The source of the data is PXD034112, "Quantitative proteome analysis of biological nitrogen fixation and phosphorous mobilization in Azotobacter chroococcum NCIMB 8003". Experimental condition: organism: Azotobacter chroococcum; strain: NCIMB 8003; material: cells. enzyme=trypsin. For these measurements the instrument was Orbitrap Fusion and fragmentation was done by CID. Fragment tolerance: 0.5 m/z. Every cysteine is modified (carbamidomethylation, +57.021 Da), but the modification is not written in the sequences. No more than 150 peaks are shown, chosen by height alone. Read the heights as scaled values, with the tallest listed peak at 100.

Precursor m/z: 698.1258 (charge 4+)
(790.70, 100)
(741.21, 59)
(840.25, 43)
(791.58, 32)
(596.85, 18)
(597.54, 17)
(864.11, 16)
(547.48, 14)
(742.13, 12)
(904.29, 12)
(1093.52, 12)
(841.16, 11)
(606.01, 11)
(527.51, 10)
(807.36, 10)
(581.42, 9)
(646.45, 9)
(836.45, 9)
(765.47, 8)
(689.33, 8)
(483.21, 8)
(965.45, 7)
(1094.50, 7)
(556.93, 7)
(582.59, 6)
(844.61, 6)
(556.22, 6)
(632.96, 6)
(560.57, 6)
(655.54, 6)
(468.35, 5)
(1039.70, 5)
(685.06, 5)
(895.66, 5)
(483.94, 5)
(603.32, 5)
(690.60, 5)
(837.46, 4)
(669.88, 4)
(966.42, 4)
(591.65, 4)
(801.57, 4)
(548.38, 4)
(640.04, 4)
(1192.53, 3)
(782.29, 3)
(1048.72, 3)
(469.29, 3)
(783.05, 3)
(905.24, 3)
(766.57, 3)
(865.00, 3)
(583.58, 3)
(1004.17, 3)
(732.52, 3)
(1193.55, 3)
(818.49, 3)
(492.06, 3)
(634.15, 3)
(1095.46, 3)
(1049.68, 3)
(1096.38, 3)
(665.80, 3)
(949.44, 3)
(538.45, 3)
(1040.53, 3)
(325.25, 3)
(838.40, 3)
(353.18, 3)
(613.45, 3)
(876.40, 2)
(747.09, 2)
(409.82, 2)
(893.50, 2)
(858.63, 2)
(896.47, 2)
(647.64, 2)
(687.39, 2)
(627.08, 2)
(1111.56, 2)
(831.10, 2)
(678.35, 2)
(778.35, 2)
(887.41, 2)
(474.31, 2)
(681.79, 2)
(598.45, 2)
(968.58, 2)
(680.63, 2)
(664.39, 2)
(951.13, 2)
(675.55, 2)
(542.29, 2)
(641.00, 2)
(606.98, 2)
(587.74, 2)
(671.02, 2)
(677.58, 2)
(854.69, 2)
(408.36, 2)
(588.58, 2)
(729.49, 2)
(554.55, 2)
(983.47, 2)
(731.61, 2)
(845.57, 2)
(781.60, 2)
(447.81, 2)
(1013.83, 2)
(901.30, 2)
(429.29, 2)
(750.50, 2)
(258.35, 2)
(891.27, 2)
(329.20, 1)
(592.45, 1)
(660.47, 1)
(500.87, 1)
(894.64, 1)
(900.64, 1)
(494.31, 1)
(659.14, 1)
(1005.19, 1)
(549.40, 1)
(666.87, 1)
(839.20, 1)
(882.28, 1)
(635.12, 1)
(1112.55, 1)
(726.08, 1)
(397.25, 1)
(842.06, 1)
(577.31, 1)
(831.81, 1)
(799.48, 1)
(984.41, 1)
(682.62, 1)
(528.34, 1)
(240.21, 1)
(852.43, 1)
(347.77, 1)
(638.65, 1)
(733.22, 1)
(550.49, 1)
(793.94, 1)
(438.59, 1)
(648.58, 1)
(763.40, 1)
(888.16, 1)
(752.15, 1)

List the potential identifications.
EAGLSHTSAEQVVTDNEKQALLAHLK - near certain, 99%

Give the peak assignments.
468.35 is y4, 581.42 is y5 +L, 765.47 is y7 +AL, 893.50 is y8 +Q, 741.21 is y13^2, 790.70 is y14^2 +V, 527.51 is y14^3, 840.25 is y15^2 +V, 904.29 is y16^2 +Q, 807.36 is y22^3, 864.11 is y24^3 +GL, 1111.56 is b11, 606.01 is b12^2 +V, 678.35 is b7-H2O, 836.45 is b9-H2O, 965.45 is b10-H2O, 1093.52 is b11-H2O, 646.45 is b13-H2O^2 or y17^3, 766.57 is y7 iso1, 837.46 is b9-H2O iso1, 894.64 is y8 iso1, 966.42 is b10-H2O iso1, 1112.55 is b11 iso1

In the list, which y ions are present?
y4, y5, y7, y8, y13, y14, y15, y16, y22 and y24.

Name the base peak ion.
It is y14^2 at m/z 790.70: the last 14 residues (VTDNEKQALLAHLK), charge 2+.